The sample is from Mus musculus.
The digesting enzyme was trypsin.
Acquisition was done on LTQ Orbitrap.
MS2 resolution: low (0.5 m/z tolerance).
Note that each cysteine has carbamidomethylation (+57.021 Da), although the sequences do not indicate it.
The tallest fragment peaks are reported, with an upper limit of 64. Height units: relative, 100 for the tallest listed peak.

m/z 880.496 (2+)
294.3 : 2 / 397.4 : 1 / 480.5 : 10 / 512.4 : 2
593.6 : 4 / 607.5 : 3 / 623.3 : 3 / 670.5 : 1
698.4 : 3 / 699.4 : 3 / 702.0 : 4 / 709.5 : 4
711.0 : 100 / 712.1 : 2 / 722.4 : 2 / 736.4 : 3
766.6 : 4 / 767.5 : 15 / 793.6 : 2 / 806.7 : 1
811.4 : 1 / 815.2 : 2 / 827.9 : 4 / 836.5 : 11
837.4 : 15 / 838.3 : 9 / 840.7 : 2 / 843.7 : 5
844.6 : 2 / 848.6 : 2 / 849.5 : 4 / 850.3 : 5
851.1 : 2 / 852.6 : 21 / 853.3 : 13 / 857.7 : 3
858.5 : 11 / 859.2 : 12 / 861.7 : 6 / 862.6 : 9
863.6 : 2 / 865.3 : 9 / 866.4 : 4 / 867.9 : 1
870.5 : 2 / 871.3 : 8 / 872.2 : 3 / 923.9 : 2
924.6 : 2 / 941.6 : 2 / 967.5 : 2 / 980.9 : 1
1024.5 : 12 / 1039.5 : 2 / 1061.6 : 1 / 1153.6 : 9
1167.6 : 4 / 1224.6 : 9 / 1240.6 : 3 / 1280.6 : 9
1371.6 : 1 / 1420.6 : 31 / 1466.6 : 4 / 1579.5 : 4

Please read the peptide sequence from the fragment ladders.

For the precursor at m/z 880.496 in charge state 2+, the neutral mass is 1758.977 Da.

From a start of water plus a proton (19.018), the y ions read from the C-terminal end:
y ion 480.5: +461.5 = residues not identified by this step
y ion 593.6: +113.1 = L/I
y ion 722.4: +128.8 = E
y ion 836.5: +114.1 = N
y ion 967.5: +131.0 = M
y ion 1024.5: +57.0 = G
y ion 1153.6: +129.1 = E
y ion 1224.6: +71.0 = A
y ion 1420.6: +196.0 = a gap that may be P + V (this step gives no order)
From the last y ion to the whole peptide (MH+): 339.4 = residues not identified by this step

b series, N-terminal residue first, counted from a proton (1.007):
b ion 607.5: +606.5 = residues not identified by this step
b ion 736.4: +128.9 = E
b ion 793.6: +57.2 = G
b ion 924.6: +131.0 = M
b ion 1167.6: +243.0 = a gap that may be D + K/Q, or E + N, or G + W, or R + S (this step gives no order)
b ion 1280.6: +113.0 = L/I
b ion 1466.6: +186.0 = W
What is left from the last b ion to MH+ less water: 275.4 = a gap that may be C(+57.02) + D, or F + K/Q, or K/Q + M(+15.99) (this step gives no order)

Result: <339.4><196.0>AEGMNELW<275.4>, incomplete where a mass is shown. Mass does not tell L from I, so L stands for either.

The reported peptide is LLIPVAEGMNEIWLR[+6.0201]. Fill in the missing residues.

339.4 Da is LLI, whose residues add up to 339.252.
196.0 Da is PV, whose residues add up to 196.121.
275.4 Da is LR[+6.0201], whose residues add up to 275.205.
Calculated mass 1758.980 Da; observed 1758.977 Da.

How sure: firm, 99%
Assignments: y3+ 480.5, y4+ 593.6, b6+ 607.5, y12++ 711.0, y5+ 722.4, b7+ 736.4, y13++ 767.5, b8+ 793.6, y6+ 836.5, b9+ 924.6, y7+ 967.5, y8+ 1024.5, y9+ 1153.6, b11+ 1167.6, y10+ 1224.6, b12+ 1280.6, y12+ 1420.6, b13+ 1466.6